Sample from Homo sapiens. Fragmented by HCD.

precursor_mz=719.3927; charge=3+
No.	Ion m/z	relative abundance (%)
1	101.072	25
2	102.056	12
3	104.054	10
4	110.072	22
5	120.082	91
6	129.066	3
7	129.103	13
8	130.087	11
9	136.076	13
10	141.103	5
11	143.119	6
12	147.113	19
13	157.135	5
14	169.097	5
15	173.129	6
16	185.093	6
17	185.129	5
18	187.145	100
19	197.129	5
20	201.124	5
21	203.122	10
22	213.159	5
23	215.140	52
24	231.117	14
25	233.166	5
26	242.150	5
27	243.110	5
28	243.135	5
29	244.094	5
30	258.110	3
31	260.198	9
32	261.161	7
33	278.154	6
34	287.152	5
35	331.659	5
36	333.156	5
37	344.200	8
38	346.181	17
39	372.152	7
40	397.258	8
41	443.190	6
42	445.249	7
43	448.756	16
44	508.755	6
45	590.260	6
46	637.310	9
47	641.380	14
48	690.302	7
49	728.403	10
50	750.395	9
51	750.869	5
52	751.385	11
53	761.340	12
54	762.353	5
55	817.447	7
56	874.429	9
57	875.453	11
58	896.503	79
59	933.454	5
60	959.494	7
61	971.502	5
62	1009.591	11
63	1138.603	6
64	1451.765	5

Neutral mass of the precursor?
The neutral mass is 2155.156 Da, from (m/z − 1.00728) × 3.

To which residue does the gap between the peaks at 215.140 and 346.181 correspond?
It works out to 131.041, which fits methionine (M) (residue mass 131.040).

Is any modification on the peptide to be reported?
None to report.

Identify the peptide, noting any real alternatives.
TIMVLFANQEIPASPFHIK 0.99

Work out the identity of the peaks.
y1 (147.113), y2 (260.198), y3 (397.258), y5 (641.380), y6 (728.403), y8 (896.503), y8 2+ (448.756), y9 (1009.591), y13 (1451.765), b2 (215.140), b3 (346.181), b4 (445.249), y1-H2O (129.103), y1-NH3 (130.087), b2-H2O (197.129), a2 (187.145), internal PA-CO (141.103), internal PA (169.097), internal SP (185.093), internal MV-CO (203.122), internal VL (213.159), internal MV (231.117), internal LF-CO (233.166), internal NQ (243.110), internal EI (243.135), internal QE (258.110), internal LF (261.161), internal FAN (333.156), internal IMV (344.200), internal NQE (372.152), internal ANQE (443.190), internal PASPFH (637.310), imm Q (101.072), imm E (102.056), imm M (104.054), imm H (110.072), imm F (120.082)